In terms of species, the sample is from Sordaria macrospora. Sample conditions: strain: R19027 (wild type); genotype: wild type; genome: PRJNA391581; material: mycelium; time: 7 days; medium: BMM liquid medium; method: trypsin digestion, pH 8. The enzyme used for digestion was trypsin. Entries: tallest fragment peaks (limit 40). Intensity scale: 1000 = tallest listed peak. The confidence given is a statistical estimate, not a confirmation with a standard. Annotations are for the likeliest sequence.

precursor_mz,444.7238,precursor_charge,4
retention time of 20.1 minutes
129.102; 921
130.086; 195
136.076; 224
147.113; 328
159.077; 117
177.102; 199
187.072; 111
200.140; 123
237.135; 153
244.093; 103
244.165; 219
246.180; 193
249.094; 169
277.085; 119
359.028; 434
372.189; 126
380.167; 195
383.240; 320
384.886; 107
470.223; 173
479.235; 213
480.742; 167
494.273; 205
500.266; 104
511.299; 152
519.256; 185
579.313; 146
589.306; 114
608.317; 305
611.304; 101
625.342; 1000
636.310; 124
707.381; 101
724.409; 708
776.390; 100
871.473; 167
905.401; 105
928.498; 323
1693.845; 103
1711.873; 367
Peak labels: y1+ at 147.113, y2+ at 246.180, y3+ at 383.240, y4+ at 511.299, y5+ at 625.342, y6+ at 724.409, y7+ at 871.473, y8+ at 928.498, y9++ at 500.266, y10+++ at 372.189, b2+ at 277.085, b9+ at 905.401, y1-H2O+ at 129.102, y1-NH3+ at 130.086, y4-NH3+ at 494.273, y5-NH3+ at 608.317, y6-NH3+ at 707.381, b5-CH4SO+ at 470.223, b7-H2O++ at 380.167, a2+ at 249.094, int. DA-CO at 159.077, int. DA at 187.072, int. HV at 237.135, int. DAG at 244.093, int. VNQH at 479.235
ID: M[+15.9949]ESGIKDAGFVNQHVK
Confidence: 99%
Mods: oxidation on M1
Elemental formula: C76H122N22O25S
Monoisotopic mass: 1774.8672 Da
Mass error: -0.6 ppm
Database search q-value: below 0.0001
Source protein: Methyltransferase (SMACR_01942, A0A8S8ZGM6)
Species: Sordaria macrospora
Order not shown by the fragments: M1-E2, S3-K6